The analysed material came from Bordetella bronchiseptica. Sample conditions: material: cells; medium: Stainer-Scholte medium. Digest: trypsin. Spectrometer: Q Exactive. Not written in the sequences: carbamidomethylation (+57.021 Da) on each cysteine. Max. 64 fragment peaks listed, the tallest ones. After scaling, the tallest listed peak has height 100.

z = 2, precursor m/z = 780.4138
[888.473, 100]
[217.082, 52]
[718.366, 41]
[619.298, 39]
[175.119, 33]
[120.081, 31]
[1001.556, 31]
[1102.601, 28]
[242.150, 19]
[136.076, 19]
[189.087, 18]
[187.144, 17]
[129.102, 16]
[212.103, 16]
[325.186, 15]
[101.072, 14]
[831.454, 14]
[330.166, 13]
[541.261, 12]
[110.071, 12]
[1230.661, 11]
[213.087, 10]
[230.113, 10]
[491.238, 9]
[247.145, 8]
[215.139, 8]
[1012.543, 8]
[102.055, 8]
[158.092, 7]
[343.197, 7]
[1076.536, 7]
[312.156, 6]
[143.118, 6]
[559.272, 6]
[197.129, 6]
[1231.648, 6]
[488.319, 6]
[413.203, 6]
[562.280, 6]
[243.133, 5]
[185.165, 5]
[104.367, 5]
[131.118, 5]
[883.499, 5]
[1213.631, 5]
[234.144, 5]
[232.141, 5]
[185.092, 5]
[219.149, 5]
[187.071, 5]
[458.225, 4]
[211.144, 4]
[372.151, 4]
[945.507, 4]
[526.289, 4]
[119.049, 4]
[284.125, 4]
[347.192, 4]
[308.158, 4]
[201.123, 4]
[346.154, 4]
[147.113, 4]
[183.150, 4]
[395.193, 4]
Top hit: SEIQTIGIVGAGAMGR
Match probability: 0.99
Theoretical neutral mass: 1558.8137 Da | Precursor mass error: -0.4 ppm | Matched intensity: 72% | Bonds covered: 12 of 15 | From protein: 3-hydroxyacyl-CoA dehydrogenase, NAD binding domain protein (L490_4408, A0ABR4RMZ7) | Residues: 2-17
Peak labels: 101.072 [immonium Q] | 102.055 [immonium E] | 158.092 [y1-NH3] | 175.119 [y1] | 187.144 [internal-TI-CO] | 189.087 [a2] | 197.129 [internal-TI-H2O] | 212.103 [internal-QT-H2O] | 215.139 [internal-TI] | 217.082 [b2] | 230.113 [internal-QT] | 232.141 [y2] | 242.150 [internal-IQ] | 243.133 [internal-EI] | 312.156 [b3-H2O] | 325.186 [internal-IQT-H2O] | 330.166 [b3] | 343.197 [internal-IQT] | 346.154 [y3-NH3] | 458.225 [b4] | 491.238 [y5] | 541.261 [b5-H2O] | 559.272 [b5] | 562.280 [y6] | 619.298 [y7] | 718.366 [y8] | 831.454 [y9] | 888.473 [y10] | 1001.556 [y11] | 1102.601 [y12] | 1213.631 [y13-NH3] | 1230.661 [y13]